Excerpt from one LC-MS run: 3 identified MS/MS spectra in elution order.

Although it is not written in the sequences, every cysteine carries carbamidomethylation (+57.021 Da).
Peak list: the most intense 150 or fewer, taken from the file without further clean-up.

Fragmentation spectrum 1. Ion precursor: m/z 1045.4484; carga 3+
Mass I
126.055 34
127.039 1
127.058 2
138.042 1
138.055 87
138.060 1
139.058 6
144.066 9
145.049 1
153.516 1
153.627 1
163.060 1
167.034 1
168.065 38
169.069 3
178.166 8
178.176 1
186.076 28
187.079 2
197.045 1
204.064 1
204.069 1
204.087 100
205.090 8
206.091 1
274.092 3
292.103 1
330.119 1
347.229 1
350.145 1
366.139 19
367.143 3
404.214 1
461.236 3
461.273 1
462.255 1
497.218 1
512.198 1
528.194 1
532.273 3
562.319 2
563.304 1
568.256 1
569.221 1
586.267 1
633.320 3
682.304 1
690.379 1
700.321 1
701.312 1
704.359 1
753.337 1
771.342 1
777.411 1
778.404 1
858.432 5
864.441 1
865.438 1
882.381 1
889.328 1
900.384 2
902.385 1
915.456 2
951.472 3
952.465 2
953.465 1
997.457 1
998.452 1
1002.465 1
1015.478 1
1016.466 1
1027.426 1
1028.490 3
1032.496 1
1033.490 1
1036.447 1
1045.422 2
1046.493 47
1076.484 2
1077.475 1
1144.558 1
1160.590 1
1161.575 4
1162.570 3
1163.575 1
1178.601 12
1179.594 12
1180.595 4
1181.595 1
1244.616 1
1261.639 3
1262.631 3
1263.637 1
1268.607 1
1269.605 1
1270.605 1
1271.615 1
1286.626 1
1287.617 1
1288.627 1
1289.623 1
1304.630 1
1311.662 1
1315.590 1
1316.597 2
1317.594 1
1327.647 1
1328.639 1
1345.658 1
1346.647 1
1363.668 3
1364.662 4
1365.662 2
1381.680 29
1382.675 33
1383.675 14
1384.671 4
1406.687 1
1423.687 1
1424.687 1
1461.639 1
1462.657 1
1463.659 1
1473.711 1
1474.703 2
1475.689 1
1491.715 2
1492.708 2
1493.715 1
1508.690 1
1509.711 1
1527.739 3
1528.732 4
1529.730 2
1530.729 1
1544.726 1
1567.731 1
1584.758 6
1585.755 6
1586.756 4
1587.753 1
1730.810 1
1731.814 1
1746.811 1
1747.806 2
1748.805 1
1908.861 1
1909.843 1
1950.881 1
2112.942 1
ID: LNSSSQTNSLK with an N-glycan of about 1956 Da, composition not settled
Estimated probability: 90%
Interpreted peaks:
- oxonium HexNAc fragment, 138.055
- oxonium HexNAc fragment iso1, 139.058
- oxonium HexNAc fragment, 144.066
- oxonium HexNAc-2H2O, 168.065
- oxonium HexNAc-2H2O iso1, 169.069
- oxonium HexNAc-H2O, 186.076
- oxonium HexNAc-H2O iso1, 187.079
- oxonium HexNAc, 204.087
- oxonium HexNAc iso1, 205.090
- oxonium HexNAc iso2, 206.091
- oxonium HexHexNAc, 366.139
- oxonium HexHexNAc iso1, 367.143
- Y1^3, 461.236
- oxonium HexHexNAcFuc, 512.198
- y5, 562.319
- y7, 777.411
- y9, 951.472
- b10-NH3, 1015.478
- Y0, 1178.601
- Y0 iso1, 1179.594
- Y0 iso2, 1180.595
- Y0 iso3, 1181.595
- Y1, 1381.680
- Y1 iso1, 1382.675
- Y1 iso2, 1383.675
- Y1 iso3, 1384.671
- Y1+Fuc, 1527.739
- Y1+Fuc iso1, 1528.732
- Y1+Fuc iso2, 1529.730
- Y1+Fuc iso3, 1530.729
- Y2, 1584.758
- Y2 iso1, 1585.755
- Y2 iso2, 1586.756
- Y2 iso3, 1587.753
- Y2+Fuc, 1730.810
- Y2+Fuc iso1, 1731.814
- Y3, 1746.811
- Y3 iso1, 1747.806
- Y3 iso2, 1748.805

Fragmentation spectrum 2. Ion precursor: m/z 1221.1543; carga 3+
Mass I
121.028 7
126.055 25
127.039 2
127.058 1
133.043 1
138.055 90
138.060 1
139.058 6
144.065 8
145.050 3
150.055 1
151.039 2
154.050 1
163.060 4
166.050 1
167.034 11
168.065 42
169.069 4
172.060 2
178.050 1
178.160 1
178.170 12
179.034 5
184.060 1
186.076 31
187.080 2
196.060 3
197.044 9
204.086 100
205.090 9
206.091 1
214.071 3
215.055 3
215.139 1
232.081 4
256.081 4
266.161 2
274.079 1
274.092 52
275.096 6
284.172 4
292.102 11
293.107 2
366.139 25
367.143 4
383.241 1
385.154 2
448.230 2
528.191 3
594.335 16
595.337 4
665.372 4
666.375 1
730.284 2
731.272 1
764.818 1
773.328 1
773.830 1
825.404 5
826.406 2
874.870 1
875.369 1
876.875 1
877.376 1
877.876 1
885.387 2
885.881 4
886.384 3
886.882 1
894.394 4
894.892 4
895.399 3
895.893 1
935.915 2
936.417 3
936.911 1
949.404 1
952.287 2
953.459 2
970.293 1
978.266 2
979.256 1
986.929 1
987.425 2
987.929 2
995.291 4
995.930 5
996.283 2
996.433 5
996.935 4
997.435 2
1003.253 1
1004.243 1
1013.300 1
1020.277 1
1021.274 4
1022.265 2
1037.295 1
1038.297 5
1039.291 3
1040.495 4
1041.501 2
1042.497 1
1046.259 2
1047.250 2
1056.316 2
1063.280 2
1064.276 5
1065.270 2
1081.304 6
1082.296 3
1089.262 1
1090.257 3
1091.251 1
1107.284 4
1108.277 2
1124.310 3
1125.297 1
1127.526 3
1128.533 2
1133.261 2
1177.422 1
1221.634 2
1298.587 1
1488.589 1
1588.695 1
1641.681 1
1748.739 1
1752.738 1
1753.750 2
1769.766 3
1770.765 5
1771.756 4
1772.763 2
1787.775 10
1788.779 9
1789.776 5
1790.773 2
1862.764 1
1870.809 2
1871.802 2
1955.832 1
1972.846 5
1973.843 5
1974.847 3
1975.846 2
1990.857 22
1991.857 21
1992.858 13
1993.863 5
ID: EICSGNSSQCAPNVHK plus an N-glycan near 1874 Da; its composition is open
Estimated probability: 90%
Interpreted peaks:
- imm C(cam), 133.043
- oxonium HexNAc fragment, 138.055
- oxonium HexNAc fragment iso1, 139.058
- oxonium HexNAc fragment, 144.065
- oxonium HexNAc-2H2O, 168.065
- oxonium HexNAc-2H2O iso1, 169.069
- oxonium HexNAc-H2O, 186.076
- oxonium HexNAc-H2O iso1, 187.080
- oxonium HexNAc, 204.086
- oxonium HexNAc iso1, 205.090
- oxonium HexNAc iso2, 206.091
- a2, 215.139
- y2-H2O, 266.161
- y2, 284.172
- oxonium HexHexNAc, 366.139
- oxonium HexHexNAc iso1, 367.143
- y3, 383.241
- b3-H2O, 385.154
- int. PNVH, 448.230
- oxonium Hex2HexNAc, 528.191
- y5, 594.335
- y5 iso1, 595.337
- y6, 665.372
- y6 iso1, 666.375
- b7-H2O, 730.284
- y14-NH3^2, 764.818
- y14^2, 773.328
- y14^2 iso1, 773.830
- y7, 825.404
- y7 iso1, 826.406
- Y0^2, 894.394
- Y0^2 iso1, 894.892
- Y0^2 iso2, 895.399
- Y0^2 iso3, 895.893
- y8, 953.459
- Y1^2, 995.930
- Y1^2 iso1, 996.433
- Y1^2 iso2, 996.935
- Y1^2 iso3, 997.435
- y9, 1040.495
- y9 iso1, 1041.501
- y9 iso2, 1042.497
- y10, 1127.526
- y10 iso1, 1128.533
- b11-NH3, 1177.422
- y12, 1298.587
- b15, 1641.681
- Y0, 1787.775
- Y0 iso1, 1788.779
- Y0 iso2, 1789.776
- Y0 iso3, 1790.773
- Y1, 1990.857
- Y1 iso1, 1991.857
- Y1 iso2, 1992.858
- Y1 iso3, 1993.863

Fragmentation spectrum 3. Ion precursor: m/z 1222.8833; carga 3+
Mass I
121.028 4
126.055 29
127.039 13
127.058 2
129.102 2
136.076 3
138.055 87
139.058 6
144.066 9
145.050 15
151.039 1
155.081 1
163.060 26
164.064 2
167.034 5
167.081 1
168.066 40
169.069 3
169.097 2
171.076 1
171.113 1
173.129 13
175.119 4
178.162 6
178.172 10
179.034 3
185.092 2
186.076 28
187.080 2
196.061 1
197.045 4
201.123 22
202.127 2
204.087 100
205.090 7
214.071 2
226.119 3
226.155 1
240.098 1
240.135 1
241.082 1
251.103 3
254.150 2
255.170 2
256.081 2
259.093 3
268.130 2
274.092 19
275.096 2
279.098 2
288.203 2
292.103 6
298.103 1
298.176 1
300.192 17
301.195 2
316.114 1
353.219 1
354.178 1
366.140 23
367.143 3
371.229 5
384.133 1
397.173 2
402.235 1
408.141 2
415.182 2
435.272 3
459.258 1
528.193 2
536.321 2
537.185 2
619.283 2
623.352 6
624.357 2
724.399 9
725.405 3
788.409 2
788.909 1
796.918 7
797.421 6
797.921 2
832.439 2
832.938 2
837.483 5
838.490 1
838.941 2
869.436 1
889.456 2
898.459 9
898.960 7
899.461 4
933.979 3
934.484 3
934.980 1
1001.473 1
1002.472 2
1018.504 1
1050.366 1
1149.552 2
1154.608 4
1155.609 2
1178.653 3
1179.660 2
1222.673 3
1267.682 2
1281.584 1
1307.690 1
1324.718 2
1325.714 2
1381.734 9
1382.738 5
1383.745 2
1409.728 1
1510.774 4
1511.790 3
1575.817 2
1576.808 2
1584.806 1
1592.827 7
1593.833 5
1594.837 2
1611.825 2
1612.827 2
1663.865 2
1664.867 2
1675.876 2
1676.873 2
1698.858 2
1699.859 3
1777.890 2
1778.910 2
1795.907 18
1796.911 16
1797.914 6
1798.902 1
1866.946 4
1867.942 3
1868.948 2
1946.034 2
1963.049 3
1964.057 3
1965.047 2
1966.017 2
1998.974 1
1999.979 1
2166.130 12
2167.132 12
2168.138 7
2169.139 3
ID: TVVAPSTEGGLNLTSTFLR plus an N-glycan near 1703 Da; its composition is open, taking the precursor as the M+1 isotope peak
Estimated probability: 90%
Interpreted peaks:
- oxonium HexNAc fragment, 138.055
- oxonium HexNAc fragment iso1, 139.058
- oxonium HexNAc fragment, 144.066
- int. PS-H2O, 167.081
- oxonium HexNAc-2H2O, 168.066
- oxonium HexNAc-2H2O iso1, 169.069
- int. AP, 169.097
- int. VA, 171.113
- a2, 173.129
- y1, 175.119
- int. PS, 185.092
- oxonium HexNAc-H2O, 186.076
- oxonium HexNAc-H2O iso1, 187.080
- b2, 201.123
- b2 iso1, 202.127
- oxonium HexNAc, 204.087
- oxonium HexNAc iso1, 205.090
- y2, 288.203
- b3, 300.192
- b3 iso1, 301.195
- b4-H2O, 353.219
- oxonium HexHexNAc, 366.140
- oxonium HexHexNAc iso1, 367.143
- b4, 371.229
- int. PSTE, 415.182
- y3, 435.272
- oxonium Hex2HexNAc, 528.193
- y4, 536.321
- y5, 623.352
- y5 iso1, 624.357
- y6, 724.399
- y6 iso1, 725.405
- y15-NH3^2, 788.409
- y15-NH3^2 iso1, 788.909
- y15^2, 796.918
- y15^2 iso1, 797.421
- y15^2 iso2, 797.921
- y16^2, 832.439
- y16^2 iso1, 832.938
- y7, 837.483
- y7 iso1, 838.490
- y11, 1178.653
- y11 iso1, 1179.660
- y12, 1307.690
- b15-H2O, 1409.728
- b16-H2O, 1510.774
- b16-H2O iso1, 1511.790
- y15, 1592.827
- y15 iso1, 1593.833
- y15 iso2, 1594.837
- y16, 1663.865
- y16 iso1, 1664.867
- Y0, 1963.049
- Y0 iso1, 1964.057
- Y0 iso2, 1965.047
- Y1, 2166.130
- Y1 iso1, 2167.132
- Y1 iso2, 2168.138
- Y1 iso3, 2169.139

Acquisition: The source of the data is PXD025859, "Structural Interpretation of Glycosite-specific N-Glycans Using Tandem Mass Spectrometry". Experimental condition: organism: Mus musculus; material: brain; treatment: untreated; extract: C18 desalting, MAX then HILIC glycopeptide enrichment. The protease used was trypsin. The peptide ions were fragmented by HCD; the mass spectrometer was Orbitrap Fusion Lumos.